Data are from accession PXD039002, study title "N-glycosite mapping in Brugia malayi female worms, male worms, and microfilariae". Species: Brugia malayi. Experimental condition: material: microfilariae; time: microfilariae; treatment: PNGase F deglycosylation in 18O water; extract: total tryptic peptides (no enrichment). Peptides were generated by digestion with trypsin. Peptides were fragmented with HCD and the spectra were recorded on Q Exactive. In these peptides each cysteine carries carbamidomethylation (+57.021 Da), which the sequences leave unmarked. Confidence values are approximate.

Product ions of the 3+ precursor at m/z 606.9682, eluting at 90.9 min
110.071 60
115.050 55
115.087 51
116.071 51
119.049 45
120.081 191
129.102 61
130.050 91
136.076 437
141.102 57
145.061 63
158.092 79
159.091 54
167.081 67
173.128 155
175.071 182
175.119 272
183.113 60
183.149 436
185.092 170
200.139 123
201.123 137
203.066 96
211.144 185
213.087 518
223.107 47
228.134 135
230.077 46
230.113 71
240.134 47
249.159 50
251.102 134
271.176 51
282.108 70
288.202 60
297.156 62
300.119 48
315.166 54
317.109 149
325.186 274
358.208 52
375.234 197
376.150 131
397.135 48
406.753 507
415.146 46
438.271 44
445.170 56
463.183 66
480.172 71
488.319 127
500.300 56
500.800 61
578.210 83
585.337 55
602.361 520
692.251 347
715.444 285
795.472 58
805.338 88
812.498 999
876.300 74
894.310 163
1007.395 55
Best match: DSPDYSGGDIPLNISIR, confident
Molecular formula: C78H123N21O29; Calculated monoisotopic mass: 1817.8796 Da; Matched intensity: 84%; Backbone bonds with an ion: 12 of 16; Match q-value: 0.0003; Source protein: Galectin (Bma-lec-3, A0A4E9FEV9); Location: 48-64; Order not fixed by the main ion series: D1-S2, S6-D9
Ion assignments: y1 at 175.119 | y2 at 288.202 | y3 at 375.234 | y4 at 488.319 | y5 at 602.361 | y6 at 715.444 | y7 at 812.498 | y7²⁺ at 406.753 | b2 at 203.066 | b3 at 300.119 | b4 at 415.146 | b5 at 578.210 | b9 at 894.310 | b10 at 1007.395 | y1-NH3 at 158.092 | y2-NH3 at 271.176 | y3-NH3 at 358.208 | y5-NH3 at 585.337 | y7-NH3 at 795.472 | b3-H2O at 282.108 | b4-H2O at 397.135 | b9-H2O at 876.300 | a2 at 175.071 | int(GG) at 115.050 | int(SG) at 145.061 | int(SP-H2O) at 167.081 | int(IS-CO) at 173.128 | int(IS-H2O) at 183.113 | int(IP-CO) at 183.149 | int(SP) at 185.092 | int(LN-CO) at 200.139 | int(IS) at 201.123 | int(IP) at 211.144 | int(PD) at 213.087 | int(YS-CO) at 223.107 | int(LN) at 228.134 | int(GGD) at 230.077 | int(YS) at 251.102 | int(NIS-H2O) at 297.156 | int(NIS) at 315.166 | int(SGGD) at 317.109 | int(PLN) at 325.186 | int(PDY) at 376.150 | int(IPLN) at 438.271 | int(SPDY) at 463.183 | imm. Y at 136.076